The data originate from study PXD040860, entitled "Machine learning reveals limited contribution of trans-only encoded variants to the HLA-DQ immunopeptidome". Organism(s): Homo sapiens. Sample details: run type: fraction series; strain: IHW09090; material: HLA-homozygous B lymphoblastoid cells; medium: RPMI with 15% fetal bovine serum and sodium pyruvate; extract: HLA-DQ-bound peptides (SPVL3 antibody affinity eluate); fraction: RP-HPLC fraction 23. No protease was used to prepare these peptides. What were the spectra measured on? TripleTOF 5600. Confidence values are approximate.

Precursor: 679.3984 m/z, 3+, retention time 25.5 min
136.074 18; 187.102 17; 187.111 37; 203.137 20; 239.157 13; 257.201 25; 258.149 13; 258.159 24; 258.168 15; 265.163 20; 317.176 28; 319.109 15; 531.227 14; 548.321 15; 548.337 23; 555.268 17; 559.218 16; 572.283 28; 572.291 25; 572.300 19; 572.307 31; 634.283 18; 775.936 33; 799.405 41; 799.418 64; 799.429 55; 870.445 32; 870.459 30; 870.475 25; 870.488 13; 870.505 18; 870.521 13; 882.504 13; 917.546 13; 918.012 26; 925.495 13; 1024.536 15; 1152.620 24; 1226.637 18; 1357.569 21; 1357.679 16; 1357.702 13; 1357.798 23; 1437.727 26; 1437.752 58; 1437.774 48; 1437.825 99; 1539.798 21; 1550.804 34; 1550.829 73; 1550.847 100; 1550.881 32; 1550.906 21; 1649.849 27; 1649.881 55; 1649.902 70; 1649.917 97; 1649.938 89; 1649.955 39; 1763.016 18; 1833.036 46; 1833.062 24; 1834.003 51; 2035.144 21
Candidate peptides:
1) WVKELQRQASPNIVIALA - very likely
Modified residues: none | Calculated monoisotopic mass: 2035.1578 Da | Mass error: +7.6 ppm | Intensity explained: 21% | Bond coverage: 5 of 17 | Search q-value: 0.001 | Source protein: Ras-related protein Rab-5C (RAB5C, P51148) | Taxon: Homo sapiens | Measured neutral mass: 2035.173 Da
Assigned peaks: 1550.847 b13+, 1649.917 b14+, 1437.752 b12+, 1834.003 b16+, 775.936 b13++, 1833.062 y17-NH3+, 258.159 a2+, 203.137 y2+, 1763.016 b15+
Further peaks fit a co-eluting peptide: GEDWAGGLPWGGR (2+), giving 559.218 b5+, 572.291 y5+, 799.418 y8+, 870.459 y9+